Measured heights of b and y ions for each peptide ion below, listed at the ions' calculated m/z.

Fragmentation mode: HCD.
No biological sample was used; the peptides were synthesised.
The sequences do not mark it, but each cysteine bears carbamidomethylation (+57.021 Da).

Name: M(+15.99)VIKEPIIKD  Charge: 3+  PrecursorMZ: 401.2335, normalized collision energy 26
134.045 17 y1
244.649 2 b4²⁺
247.111 15 b2
262.140 55 y2
293.184 100 y5²⁺
309.170 5 b5²⁺
357.696 18 b6²⁺
360.195 20 b3
375.224 88 y3
421.753 17 y7²⁺
478.295 36 y8²⁺
488.308 26 y4
527.829 11 y9²⁺
585.361 72 y5
617.333 23 b5
714.403 18 y6
827.470 4 b7
842.498 11 y7

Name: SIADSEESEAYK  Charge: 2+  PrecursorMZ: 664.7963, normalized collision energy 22
147.113 8 y1
201.123 89 b2
272.160 24 b3
310.176 7 y2
381.213 6 y3
387.187 13 b4
471.706 2 y8²⁺
474.219 5 b5
510.256 3 y4
564.738 22 y10²⁺
597.288 9 y5
603.262 3 b6
621.280 3 y11²⁺
726.330 12 y6
732.305 2 b7
855.373 10 y7
942.405 20 y8
948.379 1 b9
1019.416 2 b10
1057.432 30 y9
1128.469 100 y10
1182.480 2 b11

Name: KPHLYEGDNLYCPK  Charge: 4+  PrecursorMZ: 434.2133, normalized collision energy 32
147.113 21 y1
226.155 44 b2
244.166 100 y2
284.133 4 y4²⁺
320.184 3 b5²⁺
340.675 2 y5²⁺
363.214 9 b3
384.706 10 b6²⁺
404.196 61 y3
413.216 9 b7²⁺
470.730 24 b8²⁺
476.298 15 b4
527.751 13 b9²⁺
567.260 80 y4
584.293 1 b10²⁺
639.361 11 b5
680.344 5 y5
768.404 8 b6
825.425 6 b7
940.452 24 b8
1054.495 4 b9

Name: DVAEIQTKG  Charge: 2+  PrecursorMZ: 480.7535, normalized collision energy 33
204.134 15 y2
215.103 70 b2
286.140 19 b3
305.182 35 y3
433.241 22 y4
546.325 40 y5
675.367 25 y6
746.404 100 y7

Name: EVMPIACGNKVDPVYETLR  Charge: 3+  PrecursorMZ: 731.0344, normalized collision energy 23
175.119 2 y1
229.118 30 b2
360.159 9 b3
439.243 14 y7²⁺
496.756 4 y8²⁺
518.293 2 y4
600.299 25 b11²⁺
657.813 4 b12²⁺
681.357 9 y5
695.870 9 y12²⁺
775.885 16 y13²⁺
780.425 2 y6
811.404 29 y14²⁺
867.946 5 y15²⁺
877.478 21 y7
916.472 100 y16²⁺
981.992 27 y17²⁺
992.505 9 y8

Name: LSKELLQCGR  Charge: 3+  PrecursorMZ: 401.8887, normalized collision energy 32
175.119 19 y1
196.589 2 y3²⁺
201.123 6 b2
232.140 31 y2
286.176 1 b5²⁺
329.218 10 b3
392.171 94 y3
458.261 30 b4
502.271 6 y8²⁺
520.230 100 y4
545.787 12 y9²⁺
571.345 29 b5
633.314 45 y5
684.429 4 b6
746.398 46 y6
875.440 65 y7

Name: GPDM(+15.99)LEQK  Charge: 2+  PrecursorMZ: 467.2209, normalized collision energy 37
147.113 100 y1
155.081 55 b2
270.108 57 b3
275.171 56 y2
404.214 21 y3
417.144 13 b4
438.710 9 y7²⁺
517.298 28 y4
664.333 21 y5
779.360 42 y6

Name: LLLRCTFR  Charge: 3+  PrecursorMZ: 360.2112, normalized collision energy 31
175.119 24 y1
227.175 5 b2
322.187 5 y2
370.187 8 y5²⁺
423.235 7 y3
426.729 100 y6²⁺
483.271 97 y7²⁺
583.266 21 y4

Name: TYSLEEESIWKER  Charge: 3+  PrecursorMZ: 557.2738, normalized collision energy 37
175.119 40 y1
265.118 32 b2
304.162 22 y2
309.672 3 y4²⁺
352.150 6 b3
366.214 2 y5²⁺
409.730 10 y6²⁺
432.257 40 y3
474.251 7 y7²⁺
538.772 12 y8²⁺
594.277 27 b5
603.293 23 y9²⁺
618.336 100 y4
659.836 10 y10²⁺
703.352 16 y11²⁺
731.420 28 y5
818.452 70 y6
947.495 53 y7
1076.537 51 y8
1205.580 53 y9
1318.664 1 y10

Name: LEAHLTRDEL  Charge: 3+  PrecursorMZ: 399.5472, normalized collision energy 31
132.102 11 y1
243.134 5 b2
442.235 62 y7²⁺
451.230 5 b4
477.754 8 y8²⁺
532.273 8 y4
533.270 24 b9²⁺
542.275 8 y9²⁺
633.320 87 y5
746.404 100 y6
883.463 15 y7

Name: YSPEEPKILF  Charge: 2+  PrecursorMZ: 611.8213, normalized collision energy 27
166.086 14 y1
251.103 10 b2
279.170 6 y2
472.740 2 b8²⁺
486.774 100 y8²⁺
530.290 6 y9²⁺
606.241 1 b5
617.402 10 y5
746.445 6 y6
875.487 4 y7
944.472 3 b8
972.540 17 y8
1057.556 3 b9
1059.572 2 y9

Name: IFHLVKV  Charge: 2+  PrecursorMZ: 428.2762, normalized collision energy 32
118.086 18 y1
246.181 33 y2
261.160 7 b2
298.200 47 y5²⁺
345.250 15 y3
371.734 20 y6²⁺
398.219 100 b3
458.334 17 y4
511.303 27 b4
595.393 30 y5
610.371 15 b5
742.461 17 y6

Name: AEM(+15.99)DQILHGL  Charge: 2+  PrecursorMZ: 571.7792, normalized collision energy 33
132.102 9 y1
189.123 8 y2
201.087 49 b2
326.182 100 y3
348.122 14 b3
439.266 45 y4
463.149 5 b4
471.739 15 y8²⁺
536.261 2 y9²⁺
552.350 33 y5
591.208 5 b5
680.409 16 y6
704.292 4 b6
795.436 52 y7
942.471 35 y8
1071.514 1 y9